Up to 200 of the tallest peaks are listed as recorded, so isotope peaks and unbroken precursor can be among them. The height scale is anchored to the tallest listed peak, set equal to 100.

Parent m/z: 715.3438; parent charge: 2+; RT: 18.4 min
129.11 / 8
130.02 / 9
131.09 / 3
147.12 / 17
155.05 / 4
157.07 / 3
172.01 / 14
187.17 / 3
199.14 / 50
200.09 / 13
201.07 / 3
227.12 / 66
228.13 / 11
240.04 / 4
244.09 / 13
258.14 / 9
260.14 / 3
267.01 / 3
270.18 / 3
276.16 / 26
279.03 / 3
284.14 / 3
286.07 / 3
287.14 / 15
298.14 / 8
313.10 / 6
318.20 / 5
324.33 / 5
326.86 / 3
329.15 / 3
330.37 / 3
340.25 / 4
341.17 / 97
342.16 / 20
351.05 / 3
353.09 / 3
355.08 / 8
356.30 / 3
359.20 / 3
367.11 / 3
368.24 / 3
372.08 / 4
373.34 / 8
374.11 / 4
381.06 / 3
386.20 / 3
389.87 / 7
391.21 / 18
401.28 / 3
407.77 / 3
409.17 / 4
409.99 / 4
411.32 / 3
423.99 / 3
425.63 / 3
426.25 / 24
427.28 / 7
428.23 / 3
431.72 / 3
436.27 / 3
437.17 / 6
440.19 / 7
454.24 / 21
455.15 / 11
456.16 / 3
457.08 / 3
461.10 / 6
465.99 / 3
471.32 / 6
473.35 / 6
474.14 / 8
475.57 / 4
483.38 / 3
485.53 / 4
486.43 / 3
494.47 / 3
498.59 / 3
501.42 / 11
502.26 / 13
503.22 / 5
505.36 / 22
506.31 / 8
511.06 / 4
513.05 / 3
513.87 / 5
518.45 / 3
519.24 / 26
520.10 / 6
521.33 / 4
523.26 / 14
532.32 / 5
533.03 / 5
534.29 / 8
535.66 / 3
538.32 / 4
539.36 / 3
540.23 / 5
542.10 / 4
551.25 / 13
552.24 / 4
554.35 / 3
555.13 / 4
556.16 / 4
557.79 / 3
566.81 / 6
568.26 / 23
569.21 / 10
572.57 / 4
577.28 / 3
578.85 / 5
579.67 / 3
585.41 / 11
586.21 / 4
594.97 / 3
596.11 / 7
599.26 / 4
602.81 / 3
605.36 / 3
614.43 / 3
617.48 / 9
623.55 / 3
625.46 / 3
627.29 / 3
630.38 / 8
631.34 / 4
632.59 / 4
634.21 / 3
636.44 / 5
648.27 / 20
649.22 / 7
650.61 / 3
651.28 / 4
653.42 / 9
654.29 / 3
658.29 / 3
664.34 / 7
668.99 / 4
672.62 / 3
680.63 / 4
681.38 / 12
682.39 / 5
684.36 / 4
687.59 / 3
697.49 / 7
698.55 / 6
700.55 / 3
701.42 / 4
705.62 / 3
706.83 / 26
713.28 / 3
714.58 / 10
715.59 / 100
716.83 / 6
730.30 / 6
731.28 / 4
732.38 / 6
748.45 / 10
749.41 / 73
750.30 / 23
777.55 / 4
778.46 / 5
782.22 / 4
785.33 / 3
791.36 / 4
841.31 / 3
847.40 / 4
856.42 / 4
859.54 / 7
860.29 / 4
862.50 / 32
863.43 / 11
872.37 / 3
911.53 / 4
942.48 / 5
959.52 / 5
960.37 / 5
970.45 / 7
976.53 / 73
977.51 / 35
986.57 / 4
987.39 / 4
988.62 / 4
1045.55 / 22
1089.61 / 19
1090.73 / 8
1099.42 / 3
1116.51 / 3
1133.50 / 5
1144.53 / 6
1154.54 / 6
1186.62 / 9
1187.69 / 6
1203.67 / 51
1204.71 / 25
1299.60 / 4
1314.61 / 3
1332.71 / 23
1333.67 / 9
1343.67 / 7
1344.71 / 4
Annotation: 147.12 y1 | 276.16 y2 | 391.21 y3 | 519.24 y4 | 648.27 y5 | 749.41 y6 | 862.50 y7 | 976.53 y8 | 1089.61 y9 | 1203.67 y10 | 1332.71 y11 | 227.12 b2 | 341.17 b3 | 454.24 b4 | 568.26 b5 | 681.38 b6 | 911.53 b8 | 1154.54 b10 | 129.11 y1-18 | 258.14 y2-18 | 502.26 y4-17 | 1186.62 y10-17 | 1314.61 y11-18 | 436.27 b4-18 | 551.25 b5-17 | 664.34 b6-17 | 199.14 a2 | 426.25 a4 | 653.42 a6 | 503.22 y4-17 iso1 | 520.10 y4 iso1 | 552.24 b5-17 iso1 | 569.21 b5 iso1 | 649.22 y5 iso1 | 682.39 b6 iso1 | 750.30 y6 iso1 | 863.43 y7 iso1 | 977.51 y8 iso1 | 1090.73 y9 iso1 | 1187.69 y10-17 iso1 | 1204.71 y10 iso1 | 1333.67 y11 iso1
Likeliest peptide: PENINITEQDEK, 99%
Molecular formula: C59H96N16O25
Calculated monoisotopic mass: 1428.6733 Da
Matched intensity: 50%
Backbone bonds with an ion: 11 of 11
Order not fixed by the main ion series: none

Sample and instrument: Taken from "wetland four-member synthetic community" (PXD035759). Cell pellets lysed in SDS/DTT buffer at 60 °C, TCA/acetone precipitation, filter-aided sample preparation with Trypsin/LysC digestion; 2D-LC-MS/MS, label-free, on an Orbitrap instrument. Experimental condition: organism: Ruminiclostridium cellulolyticum + Desulfovibrio vulgaris + Methanospirillum hungatei + Methanosaeta concilii; strain: H10 + Hildenborough + JF-1 + GP6; material: cells (quad-culture cell pellet); medium: modified VM medium with 10 g/L cellulose. Proteolysis: trypsin. How were the spectra acquired? On LTQ Orbitrap Elite, using HCD. Low-resolution MS/MS; allow 0.5 m/z on fragment masses.